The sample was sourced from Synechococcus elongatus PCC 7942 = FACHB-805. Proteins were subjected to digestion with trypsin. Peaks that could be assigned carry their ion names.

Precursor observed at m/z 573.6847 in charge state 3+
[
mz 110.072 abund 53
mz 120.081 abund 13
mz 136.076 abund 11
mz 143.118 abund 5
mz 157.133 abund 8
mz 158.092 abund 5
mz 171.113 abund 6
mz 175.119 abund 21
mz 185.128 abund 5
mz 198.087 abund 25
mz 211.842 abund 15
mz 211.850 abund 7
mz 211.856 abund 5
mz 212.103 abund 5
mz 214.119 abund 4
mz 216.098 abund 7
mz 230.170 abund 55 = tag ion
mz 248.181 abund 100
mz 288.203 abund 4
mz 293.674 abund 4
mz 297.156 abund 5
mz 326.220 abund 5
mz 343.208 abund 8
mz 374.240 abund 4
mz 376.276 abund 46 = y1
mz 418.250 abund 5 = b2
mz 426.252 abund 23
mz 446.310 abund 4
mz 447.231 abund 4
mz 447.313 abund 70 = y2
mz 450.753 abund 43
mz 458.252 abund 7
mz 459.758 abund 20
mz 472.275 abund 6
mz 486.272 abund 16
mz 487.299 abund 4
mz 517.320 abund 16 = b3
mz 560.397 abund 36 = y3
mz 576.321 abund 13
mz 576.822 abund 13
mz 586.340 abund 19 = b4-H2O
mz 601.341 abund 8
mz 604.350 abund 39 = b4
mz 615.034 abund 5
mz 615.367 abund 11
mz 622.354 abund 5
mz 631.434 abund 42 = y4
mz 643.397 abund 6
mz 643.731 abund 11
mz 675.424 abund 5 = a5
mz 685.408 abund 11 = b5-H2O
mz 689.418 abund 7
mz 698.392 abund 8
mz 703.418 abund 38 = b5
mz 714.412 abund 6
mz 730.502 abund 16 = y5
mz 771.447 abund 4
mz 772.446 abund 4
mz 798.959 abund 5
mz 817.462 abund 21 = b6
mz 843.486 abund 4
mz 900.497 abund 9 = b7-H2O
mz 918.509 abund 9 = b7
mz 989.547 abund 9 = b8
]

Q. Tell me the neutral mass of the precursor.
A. In daltons, 1718.032, from (m/z − 1.00728) × 3.

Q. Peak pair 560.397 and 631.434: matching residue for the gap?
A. The gap is 71.037, which matches alanine (A), residue mass 71.037.

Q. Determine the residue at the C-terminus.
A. That is lysine (K).

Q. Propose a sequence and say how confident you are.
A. [TMT6plex]-STVSVNTAVALAK[TMT6plex] 99%

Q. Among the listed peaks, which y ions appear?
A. y1, y2, y3, y4 and y5.